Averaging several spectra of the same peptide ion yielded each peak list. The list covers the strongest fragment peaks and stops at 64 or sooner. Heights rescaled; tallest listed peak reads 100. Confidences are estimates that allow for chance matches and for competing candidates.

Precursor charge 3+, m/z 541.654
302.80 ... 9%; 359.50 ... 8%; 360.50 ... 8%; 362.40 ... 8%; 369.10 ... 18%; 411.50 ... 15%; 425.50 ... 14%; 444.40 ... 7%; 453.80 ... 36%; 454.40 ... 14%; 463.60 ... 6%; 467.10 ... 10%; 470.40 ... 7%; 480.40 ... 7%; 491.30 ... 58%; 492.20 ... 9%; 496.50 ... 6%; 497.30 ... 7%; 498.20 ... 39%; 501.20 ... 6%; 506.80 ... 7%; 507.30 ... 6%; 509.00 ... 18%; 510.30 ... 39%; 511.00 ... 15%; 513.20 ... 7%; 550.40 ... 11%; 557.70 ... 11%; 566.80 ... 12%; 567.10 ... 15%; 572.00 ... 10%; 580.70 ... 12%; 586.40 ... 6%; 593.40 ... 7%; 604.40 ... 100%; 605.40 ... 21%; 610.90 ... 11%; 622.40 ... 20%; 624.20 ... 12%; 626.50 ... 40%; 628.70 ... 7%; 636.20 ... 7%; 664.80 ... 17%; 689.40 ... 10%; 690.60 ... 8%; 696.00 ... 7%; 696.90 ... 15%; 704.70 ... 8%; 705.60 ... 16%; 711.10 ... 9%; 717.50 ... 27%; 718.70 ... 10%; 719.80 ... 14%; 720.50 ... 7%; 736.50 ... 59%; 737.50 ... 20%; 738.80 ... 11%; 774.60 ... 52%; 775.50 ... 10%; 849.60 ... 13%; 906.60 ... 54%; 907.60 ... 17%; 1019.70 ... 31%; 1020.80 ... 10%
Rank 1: APGALVLNIGILENTK (prob. 99%)
Mods: none; Chemical formula: C73H127N19O22; Monoisotopic mass: 1621.9403 Da; Matched intensity: 58%; Cleavages seen: 6 of 15; Order not shown by the fragments: A1-N8, N14-K16
Marked peaks:
| m/z | ion |
|---|---|
| 362.40 | y3 |
| 369.10 | b8++ |
| 425.50 | b9++ |
| 444.40 | y8++ |
| 453.80 | b10++ |
| 491.30 | y4 |
| 492.20 | y4 isotope |
| 510.30 | b11++ |
| 567.10 | b12++ |
| 586.40 | y5-H2O |
| 604.40 | y5 |
| 605.40 | y5 isotope |
| 622.40 | b7 or b13-H2O++ |
| 717.50 | y6 |
| 736.50 | b8 |
| 737.50 | b8 isotope |
| 774.60 | y7 |
| 775.50 | y7 isotope |
| 849.60 | b9 |
| 906.60 | b10 |
| 907.60 | b10 isotope |
| 1019.70 | b11 |
| 1020.80 | b11 isotope |

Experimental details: This one is from Schizosaccharomyces pombe. The peptide ions were fragmented by CID. Low-resolution MS/MS; allow 0.5 m/z on fragment masses.